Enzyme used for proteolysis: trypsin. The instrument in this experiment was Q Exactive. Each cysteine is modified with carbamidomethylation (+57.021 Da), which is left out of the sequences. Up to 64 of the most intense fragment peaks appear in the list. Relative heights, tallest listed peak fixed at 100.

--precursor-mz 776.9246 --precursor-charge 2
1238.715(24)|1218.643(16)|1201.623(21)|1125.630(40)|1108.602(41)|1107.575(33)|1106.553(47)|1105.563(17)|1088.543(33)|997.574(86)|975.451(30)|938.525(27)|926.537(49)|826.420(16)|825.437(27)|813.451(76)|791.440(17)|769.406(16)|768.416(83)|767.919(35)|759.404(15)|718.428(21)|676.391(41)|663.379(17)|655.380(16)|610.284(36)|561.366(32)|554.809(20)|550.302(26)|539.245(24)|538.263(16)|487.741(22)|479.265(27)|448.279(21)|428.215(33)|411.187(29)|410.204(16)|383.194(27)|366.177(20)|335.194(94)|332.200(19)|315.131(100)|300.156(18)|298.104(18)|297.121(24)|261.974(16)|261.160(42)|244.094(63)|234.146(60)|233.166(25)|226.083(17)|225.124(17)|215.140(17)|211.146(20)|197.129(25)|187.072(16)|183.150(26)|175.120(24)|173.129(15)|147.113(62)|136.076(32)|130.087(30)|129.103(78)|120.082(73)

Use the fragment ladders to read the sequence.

At charge 2+, a precursor m/z of 776.9246 gives a neutral mass of 1551.835 Da.

The y ladder begins at 19.018 (water plus a proton) and is read from the C-terminus:
y1 147.113: +128.095 = K
y2 234.146: +87.033 = S
y3 335.194: +101.048 = T
y4 448.279: +113.085 = L/I
y5 561.366: +113.087 = L/I
y6 676.391: +115.025 = D
y7 813.451: +137.060 = H
y8 926.537: +113.086 = L/I
y9 997.574: +71.037 = A
y10 1125.630: +128.056 = Q
y11 1238.715: +113.085 = L/I
Between the last y ion and the whole peptide (MH+): 314.13 = a gap (could be Q + W, in either order)

b series | from N-terminus | start H+ (1.007):
b2 244.094: +243.087 = a gap (could be D + Q, or E + N, or G + W, in either order)
b3 315.131: +71.037 = A
b4 428.215: +113.084 = L/I
b 1105.563: +677.348 = an unresolved gap
b 1218.643: +113.080 = L/I
From the last b ion to the whole peptide (MH+, less water): 316.19 = an unresolved gap

These singly charged ions give only part of the sequence: <gap 243.087>ALQALHDLLTSK. Any L could be I.

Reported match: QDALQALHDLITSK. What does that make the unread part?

Gap 243.087 -> QD (243.086)
Calculated mass 1551.826 Da; observed 1551.835 Da.

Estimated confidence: 0.99
Peak assignments:
- y1-H2O, 129.103
- y1-NH3, 130.087
- y1, 147.113
- internal DA, 187.072
- internal IT-H2O, 197.129
- internal IT, 215.140
- b2-H2O, 226.083
- y2, 234.146
- b2, 244.094
- b3-H2O, 297.121
- b3-NH3, 298.104
- internal DAL, 300.156
- b3, 315.131
- y3, 335.194
- internal LHD, 366.177
- b4-H2O, 410.204
- b4-NH3, 411.187
- b4, 428.215
- y4, 448.279
- internal LHDL, 479.265
- b9-H2O 2+, 487.741
- b5-H2O, 538.263
- b5-NH3, 539.245
- y10-NH3 2+, 554.809
- y5, 561.366
- b6-NH3, 610.284
- y12 2+, 655.380
- y6, 676.391
- precursor-H2O 2+, 767.919
- precursor-NH3 2+, 768.416
- y7, 813.451
- y8, 926.537
- b9-NH3, 975.451
- y9, 997.574
- b10-NH3, 1088.543
- b10, 1105.563
- y10-NH3, 1108.602
- y10, 1125.630
- b11-NH3, 1201.623
- b11, 1218.643
- y11, 1238.715